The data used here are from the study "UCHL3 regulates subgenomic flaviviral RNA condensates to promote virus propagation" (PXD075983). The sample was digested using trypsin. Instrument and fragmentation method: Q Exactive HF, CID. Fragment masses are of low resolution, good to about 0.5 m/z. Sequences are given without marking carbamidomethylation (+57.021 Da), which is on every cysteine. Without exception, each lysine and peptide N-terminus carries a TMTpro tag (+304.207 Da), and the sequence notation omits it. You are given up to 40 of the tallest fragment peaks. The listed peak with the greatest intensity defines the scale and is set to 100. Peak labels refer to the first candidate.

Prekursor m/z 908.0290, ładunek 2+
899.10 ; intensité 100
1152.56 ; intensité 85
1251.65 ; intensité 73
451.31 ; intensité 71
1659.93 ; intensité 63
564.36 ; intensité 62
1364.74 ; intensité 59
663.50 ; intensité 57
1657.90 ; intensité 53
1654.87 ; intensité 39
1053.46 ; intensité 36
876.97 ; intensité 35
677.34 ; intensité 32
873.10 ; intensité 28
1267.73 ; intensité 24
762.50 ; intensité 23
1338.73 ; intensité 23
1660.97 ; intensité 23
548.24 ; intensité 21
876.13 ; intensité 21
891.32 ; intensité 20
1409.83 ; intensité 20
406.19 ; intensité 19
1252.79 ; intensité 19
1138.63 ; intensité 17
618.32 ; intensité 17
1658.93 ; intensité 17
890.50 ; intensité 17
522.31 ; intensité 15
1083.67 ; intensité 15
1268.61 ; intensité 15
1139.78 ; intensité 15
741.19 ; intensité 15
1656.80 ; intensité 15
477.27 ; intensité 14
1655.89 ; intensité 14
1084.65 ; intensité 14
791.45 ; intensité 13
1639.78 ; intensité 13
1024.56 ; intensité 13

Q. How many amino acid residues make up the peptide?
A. Number of residues: 11.

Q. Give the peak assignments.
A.
mz,ion
451.31,y(1) +K
564.36,y(2) +L
663.50,y(3) +V
762.50,y(4) +V
1024.56,y(6) +DF
1138.63,y(7) +N
1267.73,y(8) +E
1338.73,y(9) +A
1409.83,y(10) +A
406.19,b(1) +T
477.27,b(2) +A
548.24,b(3) +A
677.34,b(4) +E
791.45,b(5) +N
1053.46,b(7) +DF
1152.56,b(8) +V
1251.65,b(9) +V
1364.74,b(10) +L
899.10,precursor-H2O²⁺
1139.78,y(7) iso1
1252.79,b(9) iso1
1268.61,y(8) iso1

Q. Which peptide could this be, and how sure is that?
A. TAAENDFVVLK
Confidence: 0.99
Close rivals: none close

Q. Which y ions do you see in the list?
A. y1, y2, y3, y4, y6, y7, y8, y9 and y10.